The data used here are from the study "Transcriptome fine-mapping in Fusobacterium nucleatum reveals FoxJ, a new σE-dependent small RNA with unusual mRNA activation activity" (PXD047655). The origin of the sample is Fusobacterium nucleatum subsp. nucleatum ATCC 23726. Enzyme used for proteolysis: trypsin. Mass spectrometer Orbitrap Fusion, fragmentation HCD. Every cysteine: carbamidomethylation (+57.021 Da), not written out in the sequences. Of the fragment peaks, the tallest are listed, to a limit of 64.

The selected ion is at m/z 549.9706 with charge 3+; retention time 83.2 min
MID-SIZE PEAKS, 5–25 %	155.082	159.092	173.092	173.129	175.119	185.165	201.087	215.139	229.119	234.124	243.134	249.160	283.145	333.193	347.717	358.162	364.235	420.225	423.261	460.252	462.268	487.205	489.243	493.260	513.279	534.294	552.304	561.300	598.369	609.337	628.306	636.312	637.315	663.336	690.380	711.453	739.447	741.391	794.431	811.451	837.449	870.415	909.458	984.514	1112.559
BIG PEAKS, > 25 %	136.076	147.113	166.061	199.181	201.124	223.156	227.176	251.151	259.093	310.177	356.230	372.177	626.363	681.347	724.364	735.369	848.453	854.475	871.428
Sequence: LLRENLDIEEIYK
Est. probability: 0.99
Modified residues: none | Formula: C74H122N18O24 | Calculated monoisotopic mass: 1646.8879 Da | Precursor mass error: +1.2 ppm | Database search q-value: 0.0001 | Source protein: Cobyric acid synthase (cobQ, D5RAB2) | Position in protein: 476-488 | Neutral mass: 1646.890 Da | Order taken from the database: R3-N5
Marked peaks: 136.08 = imm(Y) | 147.11 = y1 | 199.18 = a2 | 227.18 = b2 | 310.18 = y2 | 358.16 = internal-DIE | 372.18 = internal-IEE | 423.26 = y3 | 487.21 = internal-DIEE | 513.28 = internal-LREN | 534.29 = y4-18 | 552.30 = y4 | 598.37 = a5 | 609.34 = b5-17 | 626.36 = b5 | 663.34 = y5-18 | 681.35 = y5 | 711.45 = a6 | 739.45 = b6 | 794.43 = y6 | 837.45 = b7-17 | 854.48 = b7 | 909.46 = y7